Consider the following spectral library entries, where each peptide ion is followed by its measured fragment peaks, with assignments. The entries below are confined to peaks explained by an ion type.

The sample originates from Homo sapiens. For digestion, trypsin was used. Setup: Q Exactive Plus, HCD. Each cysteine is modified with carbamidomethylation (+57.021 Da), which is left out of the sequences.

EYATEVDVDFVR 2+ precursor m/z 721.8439
(102.06 9) <a1>
(120.08 19) <Imm-F>
(136.08 42) <Imm-Y>
(145.10 10) <int. AT-CO>
(155.08 16) <int. AT-H2O>
(173.09 11) <int. AT>
(175.12 28) <y1>
(203.10 9) <int. TE-CO>
(213.09 13) <int. TE-H2O>
(231.10 19) <int. TE>
(265.12 100) <a2>
(274.19 5) <y2>
(275.10 26) <b2-H2O>
(284.12 13) <int. ATE-H2O>
(293.11 40) <b2>
(302.13 7) <int. ATE>
(346.14 20) <b3-H2O>
(364.15 10) <b3>
(421.25 36) <y3>
(447.19 20) <b4-H2O>
(536.28 27) <y4>
(566.78 7) <y10-H2O++>
(635.35 44) <y5>
(750.38 92) <y6>
(849.44 88) <y7>
(960.47 12) <y8-H2O>
(978.49 52) <y8>
(1079.53 68) <y9>
(1132.57 5) <y10-H2O>
(1150.57 55) <y10>
How sure: 99%

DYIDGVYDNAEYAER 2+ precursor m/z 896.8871
(136.08 15) <Imm-Y>
(175.12 11) <y1>
(251.10 62) <a2>
(272.12 8) <int. DGV>
(279.10 51) <b2>
(286.14 8) <int. IDG>
(304.16 4) <y2>
(375.20 9) <y3>
(392.18 8) <b3>
(507.21 4) <b4>
(538.26 15) <y4>
(564.23 8) <b5>
(667.31 9) <y5>
(738.35 8) <y6>
(852.38 22) <y7>
(967.41 27) <y8>
(1130.47 100) <y9>
(1229.54 11) <y10>
(1286.56 31) <y11>
(1384.57 4) <y12-NH3>
(1401.59 46) <y12>
(1514.67 5) <y13>
How sure: 99%

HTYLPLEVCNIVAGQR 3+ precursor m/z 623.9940
(133.04 18) <Imm-C(cam)>
(136.08 27) <Imm-Y>
(175.12 24) <y1>
(228.13 16) <int. VAG>
(239.12 9) <b2>
(306.66 17) <b5++>
(431.23 57) <y4>
(515.26 61) <b4>
(530.30 100) <y5>
(643.39 23) <y6>
(725.40 22) <b6>
(757.43 44) <y7>
(836.43 18) <b7-H2O>
(854.44 54) <b7>
(917.46 51) <y8>
(953.52 17) <b8>
(1016.53 15) <y9>
How sure: 99%

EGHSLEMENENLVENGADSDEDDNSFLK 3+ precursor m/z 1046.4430
(226.08 22) <int. EN-H2O>
(244.09 23) <int. EN>
(324.13 17) <b3>
(358.13 16) <int. NEN>
(407.26 9) <y3>
(494.30 16) <y4>
(524.24 20) <b5>
(578.73 29) <b10++>
(608.34 26) <y5>
(626.76 9) <b11-H2O++>
(627.24 27) <b11-NH3++>
(635.28 18) <b6-H2O>
(635.75 62) <b11++>
(653.29 36) <b6>
(683.29 25) <b12-H2O++>
(683.80 35) <b12-H2O++ isotope>
(692.29 77) <b12++>
(723.36 25) <y6>
(766.32 15) <b7-H2O>
(784.33 24) <b7>
(838.39 33) <y7>
(883.38 15) <b16-NH3++>
(891.88 18) <b16++>
(895.36 25) <b8-H2O>
(913.36 37) <b8>
(967.44 31) <y8>
(1027.41 22) <b9>
(1082.47 37) <y9>
(1156.45 38) <b10>
(1169.50 75) <y10>
(1252.50 16) <b11-H2O>
(1253.49 22) <b11-NH3>
(1267.49 14) <y11-NH3>
(1270.50 54) <b11>
(1284.52 100) <y11>
(1355.56 39) <y12>
(1365.57 14) <b12-H2O>
(1366.56 17) <b12-NH3>
(1383.57 59) <b12>
(1412.58 66) <y13>
(1482.65 30) <b13>
(1509.59 17) <y14-NH3>
(1526.63 54) <y14>
(1637.65 25) <y15-H2O>
(1638.64 49) <y15-NH3>
(1655.67 76) <y15>
(1754.72 24) <y16>
How sure: 99%

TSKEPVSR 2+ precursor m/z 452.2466
(70.07 8) <Imm-P>
(72.08 7) <Imm-V>
(74.06 9) <a1>
(84.08 20) <Imm-K-NH3>
(161.09 14) <a2>
(175.12 17) <y1>
(189.09 9) <b2>
(216.13 12) <int. SK>
(317.18 6) <b3>
(358.21 29) <y6++>
(401.72 15) <y7++>
(446.22 17) <b4>
(458.27 100) <y4>
(587.31 45) <y5>
(715.41 16) <y6>
How sure: 99%